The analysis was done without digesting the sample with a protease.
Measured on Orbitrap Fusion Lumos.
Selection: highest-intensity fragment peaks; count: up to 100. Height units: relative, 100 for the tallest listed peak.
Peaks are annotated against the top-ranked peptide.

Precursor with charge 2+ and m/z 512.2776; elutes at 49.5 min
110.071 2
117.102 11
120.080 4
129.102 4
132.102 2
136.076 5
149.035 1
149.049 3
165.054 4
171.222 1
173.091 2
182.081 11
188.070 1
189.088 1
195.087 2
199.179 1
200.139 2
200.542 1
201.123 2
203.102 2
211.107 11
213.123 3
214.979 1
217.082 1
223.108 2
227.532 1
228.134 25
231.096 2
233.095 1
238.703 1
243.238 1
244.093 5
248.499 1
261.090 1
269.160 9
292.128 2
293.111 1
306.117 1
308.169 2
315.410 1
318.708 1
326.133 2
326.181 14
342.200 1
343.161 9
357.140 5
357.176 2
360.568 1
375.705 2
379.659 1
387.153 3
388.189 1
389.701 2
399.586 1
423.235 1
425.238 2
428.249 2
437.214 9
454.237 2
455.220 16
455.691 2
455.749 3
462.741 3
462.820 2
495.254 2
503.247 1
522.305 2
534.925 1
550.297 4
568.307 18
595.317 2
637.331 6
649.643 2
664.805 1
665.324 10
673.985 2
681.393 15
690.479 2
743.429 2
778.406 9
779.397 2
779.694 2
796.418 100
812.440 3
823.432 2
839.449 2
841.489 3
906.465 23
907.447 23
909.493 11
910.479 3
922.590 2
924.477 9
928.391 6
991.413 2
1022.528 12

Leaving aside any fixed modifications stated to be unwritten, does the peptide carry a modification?
No, there is none to report.

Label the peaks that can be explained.
110.071 (imm. H) | 132.102 (y1) | 195.087 (int. GH) | 200.139 (a2) | 211.107 (b2-NH3) | 228.134 (b2) | 244.093 (int. QD) | 269.160 (y2) | 308.169 (y3-H2O) | 326.133 (b3-NH3) | 326.181 (y3) | 342.200 (int. DLI) | 343.161 (b3) | 357.176 (int. QDL) | 437.214 (y4-H2O) | 455.220 (y4) | 462.741 (y8^2+) | 550.297 (y5-H2O) | 568.307 (y5) | 681.393 (y6) | 778.406 (y7-H2O) | 796.418 (y7) | 906.465 (y8-H2O) | 907.447 (y8-NH3) | 924.477 (y8)

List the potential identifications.
VQDLIEGHL (confident)

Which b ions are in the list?
b2 and b3.

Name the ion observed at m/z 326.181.
m/z 326.181 represents y3, namely the last 3 residues (GHL), charge 1+.

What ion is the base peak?
Assignment for m/z 796.418: y7, i.e. the last 7 residues (DLIEGHL), charge 1+.

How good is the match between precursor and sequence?
The computed m/z is 512.2771; the error is therefore +1.0 ppm.